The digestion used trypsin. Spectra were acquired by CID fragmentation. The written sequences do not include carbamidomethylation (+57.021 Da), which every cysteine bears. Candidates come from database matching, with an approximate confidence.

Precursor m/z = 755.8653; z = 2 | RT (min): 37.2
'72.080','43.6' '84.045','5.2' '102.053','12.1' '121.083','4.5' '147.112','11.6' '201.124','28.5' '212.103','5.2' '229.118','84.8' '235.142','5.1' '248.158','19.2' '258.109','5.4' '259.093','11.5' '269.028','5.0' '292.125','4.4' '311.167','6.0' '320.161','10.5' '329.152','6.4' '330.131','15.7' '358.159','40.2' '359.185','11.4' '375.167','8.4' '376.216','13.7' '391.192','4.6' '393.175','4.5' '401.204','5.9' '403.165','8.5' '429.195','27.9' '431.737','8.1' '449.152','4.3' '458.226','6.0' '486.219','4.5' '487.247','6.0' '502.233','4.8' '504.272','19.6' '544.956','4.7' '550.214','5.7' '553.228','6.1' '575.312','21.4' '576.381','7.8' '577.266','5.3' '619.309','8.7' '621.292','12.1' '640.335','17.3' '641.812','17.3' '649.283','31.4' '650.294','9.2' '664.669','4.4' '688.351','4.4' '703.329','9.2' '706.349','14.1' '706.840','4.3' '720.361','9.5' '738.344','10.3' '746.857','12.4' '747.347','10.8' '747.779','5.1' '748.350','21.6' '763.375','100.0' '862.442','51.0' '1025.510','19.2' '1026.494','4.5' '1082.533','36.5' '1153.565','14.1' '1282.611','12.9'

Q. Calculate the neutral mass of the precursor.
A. 1509.716 Da, found by subtracting 1.00728 from the m/z and multiplying the difference by 2.

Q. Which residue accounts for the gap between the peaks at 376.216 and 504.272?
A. Measured gap 128.056 versus residue mass 128.059: a match to glutamine (Q).

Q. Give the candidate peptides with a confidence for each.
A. VEEAGYVGMAQQTK
Reliability: 99%

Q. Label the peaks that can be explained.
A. immonium V (72.080); immonium E-H2O (84.045); immonium E (102.053); y1 (147.112); a2 (201.124); b2 (229.118); y2 (248.158); int(EAG) (258.109); int(EE) (259.093); int(GYV) (320.161); int(EEA) (330.131); b3 (358.159); y3 (376.216); a4 (401.204); b4 (429.195); a5 (458.226); b5 (486.219); y4-NH3 (487.247); y4 (504.272); y5 (575.312); y12++ (641.812); b6 (649.283); y6-H2O (688.351); y6 (706.349); p-H2O++ (746.857); p-NH3++ (747.347); b7 (748.350); y7 (763.375); y8 (862.442); y9 (1025.510); y10 (1082.533); y11 (1153.565); y12 (1282.611)